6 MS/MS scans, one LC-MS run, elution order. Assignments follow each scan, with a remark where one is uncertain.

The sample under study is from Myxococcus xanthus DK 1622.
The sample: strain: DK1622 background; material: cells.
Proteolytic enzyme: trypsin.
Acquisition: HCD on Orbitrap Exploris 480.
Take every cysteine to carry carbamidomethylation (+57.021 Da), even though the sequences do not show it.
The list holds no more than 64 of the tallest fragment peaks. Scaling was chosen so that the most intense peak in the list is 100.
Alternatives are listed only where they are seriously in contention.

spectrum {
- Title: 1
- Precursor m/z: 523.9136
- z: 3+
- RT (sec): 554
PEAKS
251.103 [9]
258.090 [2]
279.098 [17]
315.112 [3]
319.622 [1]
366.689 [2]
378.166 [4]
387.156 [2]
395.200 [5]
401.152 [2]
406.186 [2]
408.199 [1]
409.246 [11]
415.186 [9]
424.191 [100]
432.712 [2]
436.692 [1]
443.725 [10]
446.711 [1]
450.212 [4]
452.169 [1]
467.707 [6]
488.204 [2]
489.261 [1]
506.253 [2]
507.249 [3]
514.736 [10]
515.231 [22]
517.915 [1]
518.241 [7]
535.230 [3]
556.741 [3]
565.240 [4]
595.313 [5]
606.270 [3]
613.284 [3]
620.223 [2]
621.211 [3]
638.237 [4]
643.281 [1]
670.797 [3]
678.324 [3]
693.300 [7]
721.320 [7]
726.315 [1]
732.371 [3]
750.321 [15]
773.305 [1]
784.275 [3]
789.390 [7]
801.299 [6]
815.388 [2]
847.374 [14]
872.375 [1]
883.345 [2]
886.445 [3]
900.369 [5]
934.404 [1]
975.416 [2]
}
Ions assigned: 450.212: y4; 565.240: y5 +D; 678.324: y6 +L; 815.388: y7 +H; 408.199: y7²⁺; 975.416: y8 +C; 488.204: y8²⁺; 556.741: y9²⁺ +H; 613.284: y10²⁺ +L; 670.797: y11²⁺ +D; 721.320: y12²⁺ +T; 595.313: b5; 446.711: b7²⁺ +CH; 517.915: prec-H2O³⁺; 518.241: prec-NH3³⁺
Leading candidate: KTDLHCHLDGSMR [probable]
Matched intensity: 13%
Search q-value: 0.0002

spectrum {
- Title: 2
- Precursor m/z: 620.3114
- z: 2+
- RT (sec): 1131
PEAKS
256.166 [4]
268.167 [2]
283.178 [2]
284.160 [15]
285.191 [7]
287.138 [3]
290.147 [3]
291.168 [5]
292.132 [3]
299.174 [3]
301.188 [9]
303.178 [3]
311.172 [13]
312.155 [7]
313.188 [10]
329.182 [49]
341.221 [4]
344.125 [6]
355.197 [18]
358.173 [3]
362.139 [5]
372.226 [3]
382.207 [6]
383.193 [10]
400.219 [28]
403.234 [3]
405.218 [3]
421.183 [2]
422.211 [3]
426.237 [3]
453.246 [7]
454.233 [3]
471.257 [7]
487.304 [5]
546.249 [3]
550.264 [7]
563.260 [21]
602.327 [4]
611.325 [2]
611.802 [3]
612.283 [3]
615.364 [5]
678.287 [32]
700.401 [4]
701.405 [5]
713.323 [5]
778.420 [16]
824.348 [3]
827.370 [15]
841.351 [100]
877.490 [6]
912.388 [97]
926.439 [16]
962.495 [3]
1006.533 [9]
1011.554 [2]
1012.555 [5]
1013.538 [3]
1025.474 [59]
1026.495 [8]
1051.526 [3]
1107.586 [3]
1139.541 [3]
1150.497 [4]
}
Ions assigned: 291.168: y3 +SGK; 422.211: y4 +M; 550.264: y6 +GA; 713.323: y7 +Y; 827.370: y8 +N; 926.439: y9 +V; 313.188: b4; 285.191: a4
Leading candidate: GGVVVNYGAMSGK isolated at M+1 [favoured]

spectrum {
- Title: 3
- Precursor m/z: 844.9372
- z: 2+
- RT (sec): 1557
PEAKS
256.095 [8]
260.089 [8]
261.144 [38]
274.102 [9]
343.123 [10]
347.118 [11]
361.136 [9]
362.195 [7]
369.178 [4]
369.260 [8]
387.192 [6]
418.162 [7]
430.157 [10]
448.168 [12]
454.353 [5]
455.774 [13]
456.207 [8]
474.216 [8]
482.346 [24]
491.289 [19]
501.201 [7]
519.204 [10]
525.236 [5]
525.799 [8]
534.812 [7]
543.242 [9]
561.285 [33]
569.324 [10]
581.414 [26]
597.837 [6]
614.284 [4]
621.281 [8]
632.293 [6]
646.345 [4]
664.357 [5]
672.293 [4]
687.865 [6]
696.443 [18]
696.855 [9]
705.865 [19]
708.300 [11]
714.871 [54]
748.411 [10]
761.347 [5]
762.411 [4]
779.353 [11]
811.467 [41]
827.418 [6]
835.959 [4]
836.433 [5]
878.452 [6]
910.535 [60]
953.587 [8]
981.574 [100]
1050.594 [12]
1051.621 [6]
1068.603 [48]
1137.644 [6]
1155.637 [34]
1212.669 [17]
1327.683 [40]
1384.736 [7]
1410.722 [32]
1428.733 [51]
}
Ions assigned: 261.144: y2 +LE; 362.195: y3 +T; 621.281: y6 +SGD; 708.300: y7 +S; 779.353: y8 +A; 369.260: b3 +RVL; 482.346: b4 +I; 581.414: b5 +V; 696.443: b6 +D; 811.467: b7 +D; 910.535: b8 +V; 455.774: b8²⁺; 981.574: b9 +A; 491.289: b9²⁺; 1068.603: b10 +S; 534.812: b10²⁺; 1155.637: b11 +S; 1212.669: b12 +G; 1327.683: b13 +D; 664.357: b13²⁺; 1428.733: b14 +T; 714.871: b14²⁺; 1050.594: b10-H2O; 525.799: b10-H2O²⁺; 1137.644: b11-H2O; 569.324: b11-H2O²⁺; 597.837: b12-H2O²⁺; 1410.722: b14-H2O; 705.865: b14-H2O²⁺; 762.411: b15-H2O²⁺; 454.353: a4; 836.433: prec-NH3²⁺; 256.095: int(GDT-H2O); 260.089: int(SGD); 274.102: int(GDT); 347.118: int(SSGD); 361.136: int(SGDT)
Leading candidate: RVLIVDDVASSGDTLE [secure]
Matched intensity: 79%
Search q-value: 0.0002

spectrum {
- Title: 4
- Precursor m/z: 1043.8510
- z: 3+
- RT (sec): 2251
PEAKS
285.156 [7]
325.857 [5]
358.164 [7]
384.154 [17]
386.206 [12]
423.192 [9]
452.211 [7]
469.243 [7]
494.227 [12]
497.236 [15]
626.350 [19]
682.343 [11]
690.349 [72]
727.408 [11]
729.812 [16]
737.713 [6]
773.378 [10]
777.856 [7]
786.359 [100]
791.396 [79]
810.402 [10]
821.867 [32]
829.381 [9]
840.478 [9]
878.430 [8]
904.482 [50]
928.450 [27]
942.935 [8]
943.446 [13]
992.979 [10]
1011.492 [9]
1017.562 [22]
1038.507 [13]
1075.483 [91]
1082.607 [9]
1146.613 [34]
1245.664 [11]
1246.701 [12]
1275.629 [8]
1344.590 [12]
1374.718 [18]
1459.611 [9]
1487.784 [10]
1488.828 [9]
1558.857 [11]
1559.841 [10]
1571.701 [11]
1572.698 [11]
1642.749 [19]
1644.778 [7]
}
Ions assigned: 423.192: y3 +M[+15.9949]EK; 494.227: y4 +A; 690.349: y6 +PV; 791.396: y7 +T; 904.482: y8 +I; 1017.562: y9 +L; 1146.613: y10 +E; 1245.664: y11 +V; 1374.718: y12 +E; 1487.784: y13 +I; 1558.857: y14 +A; 682.343: b6; 1075.483: b9 +MVM[+31.9898]; 1344.590: b12 +PGD; 1571.701: b14 +NI; 1642.749: b15 +A; 626.350: y6-CH4SO; 773.378: y7-H2O; 840.478: y8-CH4SO; 1082.607: y10-CH4SO; 384.154: int(PGDN); 497.236: int(PGDNI); 1572.698: b14 13C
Leading candidate: LPENVEMVM[+31.9898]PGDNIAIEVELITPVAM[+15.9949]EK [uncertain]; alternatively LPENVEM[+31.9898]VMPGDNIAIEVELITPVAM[+15.9949]EK [outside chance]
These differ only in where the modification sits.

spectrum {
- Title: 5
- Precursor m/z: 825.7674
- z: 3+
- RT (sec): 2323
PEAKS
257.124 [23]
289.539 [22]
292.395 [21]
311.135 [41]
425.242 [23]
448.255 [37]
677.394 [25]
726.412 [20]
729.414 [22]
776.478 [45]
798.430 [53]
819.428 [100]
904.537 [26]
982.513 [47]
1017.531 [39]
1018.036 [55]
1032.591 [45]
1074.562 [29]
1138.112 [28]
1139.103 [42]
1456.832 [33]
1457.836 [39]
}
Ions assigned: 677.394: y5; 776.478: y6 +V; 904.537: y7 +Q; 1032.591: y8 +Q; 1456.832: y12; 1017.531: y17²⁺; 1138.112: y20²⁺ +GAL; 257.124: b3 +QAG; 311.135: b4-NH3; 819.428: prec-H2O³⁺; 425.242: int(PLDV); 1018.036: y17²⁺ 13C; 1457.836: y12 13C
Leading candidate: QAGALACM[+15.9949]AKPLDVQQVLELFR isolated at M+1 [probable]
Matched intensity: 64%
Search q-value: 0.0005

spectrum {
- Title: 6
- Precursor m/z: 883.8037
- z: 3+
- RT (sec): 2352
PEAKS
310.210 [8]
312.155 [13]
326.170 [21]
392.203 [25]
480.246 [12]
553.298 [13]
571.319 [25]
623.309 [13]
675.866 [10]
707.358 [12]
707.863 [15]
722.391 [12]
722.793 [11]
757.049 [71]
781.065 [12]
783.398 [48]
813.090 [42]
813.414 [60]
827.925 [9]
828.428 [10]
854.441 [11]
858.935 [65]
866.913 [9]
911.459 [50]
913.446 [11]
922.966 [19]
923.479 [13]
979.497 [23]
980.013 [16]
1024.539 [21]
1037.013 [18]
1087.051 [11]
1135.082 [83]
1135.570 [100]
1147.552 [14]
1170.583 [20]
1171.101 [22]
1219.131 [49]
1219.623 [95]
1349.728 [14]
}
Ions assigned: 571.319: y5; 783.398: y7 +PD; 392.203: y7²⁺; 854.441: y8 +A; 911.459: y9 +G; 1024.539: y10 +L; 858.935: y16²⁺; 922.966: y17²⁺ +Q; 979.497: y18²⁺ +L; 1037.013: y19²⁺ +D; 1135.082: y21²⁺ +PV; 1170.583: y22²⁺ +A; 1219.131: y23²⁺ +P; 310.210: b3 +VLP; 553.298: y11-H2O²⁺; 312.155: int(PVD); 480.246: int(PAPVD); 1219.623: y23²⁺ 13C
Leading candidate: VLPAPVDLQPFTPEVLGAPDGEPLR, carrying a sodium ion in place of a proton (+21.982 Da) at an undetermined site [probable]